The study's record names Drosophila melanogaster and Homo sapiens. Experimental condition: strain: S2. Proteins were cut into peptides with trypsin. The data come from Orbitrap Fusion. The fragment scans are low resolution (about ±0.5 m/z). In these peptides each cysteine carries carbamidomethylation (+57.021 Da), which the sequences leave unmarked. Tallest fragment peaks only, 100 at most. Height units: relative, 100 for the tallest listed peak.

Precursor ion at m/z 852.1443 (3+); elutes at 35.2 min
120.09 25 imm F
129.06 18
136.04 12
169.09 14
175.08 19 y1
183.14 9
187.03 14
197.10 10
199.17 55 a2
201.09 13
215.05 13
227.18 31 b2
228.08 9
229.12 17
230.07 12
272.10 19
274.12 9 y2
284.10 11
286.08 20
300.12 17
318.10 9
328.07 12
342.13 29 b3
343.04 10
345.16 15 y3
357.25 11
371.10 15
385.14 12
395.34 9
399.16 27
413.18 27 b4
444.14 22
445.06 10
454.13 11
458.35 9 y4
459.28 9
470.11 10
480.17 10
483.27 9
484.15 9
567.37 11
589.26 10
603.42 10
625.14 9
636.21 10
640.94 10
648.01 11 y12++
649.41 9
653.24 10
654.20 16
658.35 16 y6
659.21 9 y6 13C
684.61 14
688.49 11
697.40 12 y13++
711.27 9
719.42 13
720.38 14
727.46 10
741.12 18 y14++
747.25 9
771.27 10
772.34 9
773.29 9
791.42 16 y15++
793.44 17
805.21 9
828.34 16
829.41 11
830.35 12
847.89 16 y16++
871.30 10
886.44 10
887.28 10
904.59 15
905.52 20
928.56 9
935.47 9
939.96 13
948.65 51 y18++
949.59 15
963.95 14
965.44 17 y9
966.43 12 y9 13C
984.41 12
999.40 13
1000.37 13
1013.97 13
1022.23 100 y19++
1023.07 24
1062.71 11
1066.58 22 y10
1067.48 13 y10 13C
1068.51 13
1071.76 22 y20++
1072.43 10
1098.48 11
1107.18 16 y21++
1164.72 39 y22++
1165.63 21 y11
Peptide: IIDAVFSNLTSVEVTHGISILAVR
Reliability: confident, 99%
Other candidates: none
Mods: none
Monoisotopic mass: 2553.4166 Da
Protein match: Protein virilizer (vir, Q9W1R5)
Location: 1411-1434
Taxon: Drosophila melanogaster
Neutral mass: 2553.411 Da
Order not shown by the fragments: S7-N8, H16-I18, S19-I20